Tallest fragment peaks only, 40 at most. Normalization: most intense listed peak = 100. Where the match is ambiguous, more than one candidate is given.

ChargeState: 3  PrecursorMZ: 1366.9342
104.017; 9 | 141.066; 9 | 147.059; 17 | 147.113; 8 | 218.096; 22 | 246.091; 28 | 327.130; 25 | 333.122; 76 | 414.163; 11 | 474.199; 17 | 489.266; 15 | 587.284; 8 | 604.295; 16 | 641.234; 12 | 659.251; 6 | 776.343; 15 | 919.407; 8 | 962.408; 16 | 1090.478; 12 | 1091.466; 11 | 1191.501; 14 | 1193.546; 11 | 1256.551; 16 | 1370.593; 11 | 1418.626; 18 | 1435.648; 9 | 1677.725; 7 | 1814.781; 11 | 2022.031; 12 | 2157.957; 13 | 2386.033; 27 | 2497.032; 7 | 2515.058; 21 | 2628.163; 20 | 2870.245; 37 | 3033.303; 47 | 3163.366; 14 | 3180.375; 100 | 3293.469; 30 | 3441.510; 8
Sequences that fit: {"C[+71.0371]ASPNDFIFYNQLEGGN[+0.9840]GSVVHSGDNLTGAGEGDDENVK": 0.85}
Protein match: General stress protein 16U (yceD, P80875)
Location: 55-93
Assigned peaks:
- 147.059: a1
- 147.113: y1
- 218.096: a2
- 246.091: b2
- 327.130: int PND
- 333.122: b3
- 414.163: int SPND
- 474.199: int PNDF
- 489.266: y4
- 587.284: int PNDFI
- 604.295: y5
- 641.234: b6-H2O
- 659.251: b6
- 776.343: y7
- 919.407: b8
- 962.408: y9
- 1090.478: y11
- 1191.501: y12
- 1193.546: y25(2+)
- 1418.626: y14
- 1435.648: y29(2+)
- 1677.725: y17
- 1814.781: y18
- 2386.033: y25
- 2497.032: y26-H2O
- 2515.058: y26
- 2628.163: y27
- 2870.245: y29
- 3033.303: y30
- 3163.366: y31-NH3
- 3180.375: y31
- 3293.469: y32

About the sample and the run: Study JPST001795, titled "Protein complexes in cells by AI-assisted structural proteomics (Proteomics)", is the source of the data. The sample was prepared from Bacillus subtilis subsp. subtilis str. 168. Sample details: strain: 168. The enzyme used for digestion was trypsin. Instrument of acquisition: Q Exactive.